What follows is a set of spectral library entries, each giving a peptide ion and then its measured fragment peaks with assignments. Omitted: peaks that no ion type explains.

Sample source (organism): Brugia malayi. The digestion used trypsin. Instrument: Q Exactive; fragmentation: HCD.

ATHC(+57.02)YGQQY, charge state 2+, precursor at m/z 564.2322
101.071 | 340 [Imm-Q]
110.071 | 656 [Imm-H]
133.042 | 144 [Imm-C(cam)]
136.075 | 1000 [Imm-Y]
182.080 | 703 [y1]
186.086 | 171 [internal GQ]
221.092 | 47 [internal YG]
239.112 | 104 [internal TH]
292.126 | 414 [y2-H2O]
292.142 | 49 [b3-H2O]
293.112 | 578 [y2-NH3]
298.095 | 209 [internal HC(+57.02)]
310.151 | 264 [b3]
399.141 | 70 [internal THC(+57.02)]
400.659 | 69 [b7-H2O²⁺]
409.664 | 226 [b7²⁺]
442.183 | 159 [a4]
465.181 | 130 [b8-NH3²⁺]
470.180 | 242 [b4]
473.692 | 314 [b8²⁺]
605.245 | 57 [a5]
633.241 | 249 [b5]
690.262 | 203 [b6]
818.321 | 546 [b7]
929.347 | 44 [b8-NH3]
946.380 | 221 [b8]
Estimated probability: 99%

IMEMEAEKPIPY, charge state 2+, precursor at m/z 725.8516
102.055 | 43 [Imm-E]
104.053 | 42 [Imm-M]
136.075 | 180 [Imm-Y]
201.086 | 33 [internal EA]
217.137 | 390 [a2]
233.095 | 103 [internal ME-CO]
243.080 | 83 [internal ME-H2O]
245.131 | 200 [b2]
261.090 | 190 [internal ME]
279.133 | 1000 [y2]
332.126 | 31 [internal MEA]
339.238 | 36 [internal KPI]
372.122 | 22 [internal EME-H2O]
374.174 | 142 [b3]
390.131 | 23 [internal EME]
461.166 | 21 [internal EMEA]
489.269 | 30 [y4]
617.365 | 33 [y5]
705.294 | 25 [b6]
746.406 | 31 [y6]
817.445 | 42 [y7]
946.484 | 70 [y8]
1077.523 | 104 [y9]
1172.563 | 234 [b10]
1206.560 | 104 [y10]
Estimated probability: 99%